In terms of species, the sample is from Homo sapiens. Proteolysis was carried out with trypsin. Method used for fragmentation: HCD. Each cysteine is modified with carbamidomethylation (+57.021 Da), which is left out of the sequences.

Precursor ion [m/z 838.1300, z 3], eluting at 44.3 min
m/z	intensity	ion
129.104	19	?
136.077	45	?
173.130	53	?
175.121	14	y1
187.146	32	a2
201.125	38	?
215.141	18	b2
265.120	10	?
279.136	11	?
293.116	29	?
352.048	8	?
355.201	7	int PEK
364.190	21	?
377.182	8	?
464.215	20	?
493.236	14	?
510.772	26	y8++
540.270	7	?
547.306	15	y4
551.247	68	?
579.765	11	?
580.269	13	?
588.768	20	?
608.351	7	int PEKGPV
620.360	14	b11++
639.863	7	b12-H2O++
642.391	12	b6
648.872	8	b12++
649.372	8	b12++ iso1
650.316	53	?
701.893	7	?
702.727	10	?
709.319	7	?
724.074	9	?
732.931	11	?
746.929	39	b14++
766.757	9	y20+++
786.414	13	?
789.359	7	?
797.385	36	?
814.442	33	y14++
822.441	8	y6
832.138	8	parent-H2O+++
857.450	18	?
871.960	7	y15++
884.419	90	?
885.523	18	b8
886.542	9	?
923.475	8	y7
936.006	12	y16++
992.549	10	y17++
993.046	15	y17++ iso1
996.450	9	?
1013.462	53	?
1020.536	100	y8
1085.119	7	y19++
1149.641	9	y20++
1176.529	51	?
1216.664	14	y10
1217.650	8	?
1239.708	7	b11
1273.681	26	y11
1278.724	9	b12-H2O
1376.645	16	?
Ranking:
  TLEGKLKDPEKGPVPTFQPFQR | very strong, 99%
Mods: none
Chemical formula: C115H182N30O33
Theoretical neutral mass: 2511.3486 Da
Mass error: +7.8 ppm
Bond coverage: 13 of 21
From protein: Negative elongation factor E (NELFE, P18615)
Taxon: Homo sapiens
Measured neutral mass: 2511.368 Da
Order taken from the database: T1-L2, G4-K5, P9-K11, P13-V14, F17-Q18, P19-Q21